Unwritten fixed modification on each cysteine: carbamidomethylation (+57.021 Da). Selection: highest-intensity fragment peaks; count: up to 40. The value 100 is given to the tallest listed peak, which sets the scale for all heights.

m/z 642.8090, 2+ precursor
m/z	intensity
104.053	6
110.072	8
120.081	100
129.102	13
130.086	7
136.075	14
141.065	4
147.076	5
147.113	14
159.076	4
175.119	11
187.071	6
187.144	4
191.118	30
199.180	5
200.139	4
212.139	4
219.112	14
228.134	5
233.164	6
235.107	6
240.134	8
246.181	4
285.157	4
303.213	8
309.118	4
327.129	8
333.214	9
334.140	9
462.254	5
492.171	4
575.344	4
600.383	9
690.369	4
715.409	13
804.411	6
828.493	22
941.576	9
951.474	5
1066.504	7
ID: FADFNDLESVK, 99%
PTMs: none
Formula: C58H85N13O20
Theoretical neutral mass: 1283.6034 Da
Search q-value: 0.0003
Neutral mass: 1283.603 Da
Stretches of unproven order: F1-A2
Ions assigned:
104.053	6	?
110.072	8	?
120.081	100	imm F
129.102	13	y1-H2O
130.086	7	y1-NH3
136.075	14	?
141.065	4	?
147.076	5	?
147.113	14	y1
159.076	4	int. AD-CO
175.119	11	?
187.071	6	int. AD
187.144	4	?
191.118	30	a2
199.180	5	?
200.139	4	?
212.139	4	?
219.112	14	b2
228.134	5	?
233.164	6	?
235.107	6	?
240.134	8	?
246.181	4	y2
285.157	4	?
303.213	8	?
309.118	4	?
327.129	8	?
333.214	9	y3
334.140	9	b3
462.254	5	y4
492.171	4	int. DFND
575.344	4	y5
600.383	9	?
690.369	4	y6
715.409	13	?
804.411	6	y7
828.493	22	?
941.576	9	?
951.474	5	y8
1066.504	7	y9

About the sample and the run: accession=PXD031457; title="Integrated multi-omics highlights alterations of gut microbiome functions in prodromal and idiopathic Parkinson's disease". Recorded for this sample: organism: human gut metagenome; material: feces. Digested with trypsin. The data come from Q Exactive HF.